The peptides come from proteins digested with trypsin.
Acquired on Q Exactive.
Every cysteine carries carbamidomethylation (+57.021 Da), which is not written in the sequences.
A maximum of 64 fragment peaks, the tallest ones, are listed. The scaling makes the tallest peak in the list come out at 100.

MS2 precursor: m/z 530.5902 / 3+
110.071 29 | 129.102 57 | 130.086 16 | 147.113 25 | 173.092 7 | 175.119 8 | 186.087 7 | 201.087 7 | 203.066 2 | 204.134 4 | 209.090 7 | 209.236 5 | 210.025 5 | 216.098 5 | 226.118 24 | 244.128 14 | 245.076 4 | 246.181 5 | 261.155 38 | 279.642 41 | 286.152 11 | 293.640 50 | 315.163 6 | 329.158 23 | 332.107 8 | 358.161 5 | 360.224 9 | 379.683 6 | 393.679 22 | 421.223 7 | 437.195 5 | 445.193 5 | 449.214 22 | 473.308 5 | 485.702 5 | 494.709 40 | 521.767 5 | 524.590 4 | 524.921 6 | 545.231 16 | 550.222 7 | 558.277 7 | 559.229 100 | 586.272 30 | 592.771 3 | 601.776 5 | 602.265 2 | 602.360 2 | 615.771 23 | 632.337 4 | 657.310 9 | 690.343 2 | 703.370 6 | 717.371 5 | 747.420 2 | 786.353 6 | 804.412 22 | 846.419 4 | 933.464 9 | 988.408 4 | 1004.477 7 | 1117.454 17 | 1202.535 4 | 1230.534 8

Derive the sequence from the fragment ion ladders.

Precursor (3+) at m/z 530.5902: neutral mass 1588.749 Da.

Reading the y ions from the C-terminus, with water plus a proton (19.018) as the start:
y1 147.113: +128.095 = K
y2 261.155: +114.042 = N
y3 360.224: +99.069 = V
y4 473.308: +113.084 = L/I
y6 717.371: +244.063 = tentatively D + E, order unknown
y7 804.412: +87.041 = S
Step from the last y ion to MH+: 785.34 = a stretch of undetermined residues

The b series is read from the N-terminus and starts from a proton (1.007):
b2 286.152: +285.145 = tentatively E + R, or V + W, order unknown
b3 449.214: +163.062 = Y
b4 586.272: +137.058 = H
b5 657.310: +71.038 = A
b6 786.353: +129.043 = E
b8 988.408: +202.055 = tentatively D + S, order unknown
b9 1117.454: +129.046 = E
b10 1230.534: +113.080 = L/I
Step from the final b ion to the whole peptide (MH+ - H2O): 341.21 = a stretch of undetermined residues

The complement of y 717.371 lies 115.02 from b 988.408: D

Reading, N- to C-terminus: [gap 285.145]YHAESDELVNK (unresolved stretches are given as masses). Read L as L or I.

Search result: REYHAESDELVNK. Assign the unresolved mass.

285.145 Da is RE, whose residues add up to 285.144.
Whole peptide: calculated 1588.748 Da, measured 1588.749.

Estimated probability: 0.99
Fragment annotation:
110.07 immonium H
129.10 y1-H2O+
130.09 y1-NH3+
147.11 y1+
173.09 internal AE-CO
201.09 internal AE
203.07 internal SD
244.13 y2-NH3+
245.08 internal DE
261.16 y2+
286.15 b2+
293.64 b4++
329.16 b5++
332.11 internal ESD
358.16 internal DEL
360.22 y3+
393.68 b6++
421.22 a3+
437.20 b7++
445.19 internal SDEL
449.21 b3+
473.31 y4+
485.70 b8-H2O++
494.71 b8++
524.59 prec-H2O+++
524.92 prec-H2O+++ isotope
550.22 b9-H2O++
558.28 a4+
559.23 b9++
586.27 b4+
615.77 b10++
657.31 b5+
717.37 y6+
786.35 b6+
804.41 y7+
988.41 b8+
1117.45 b9+
1202.54 a10+
1230.53 b10+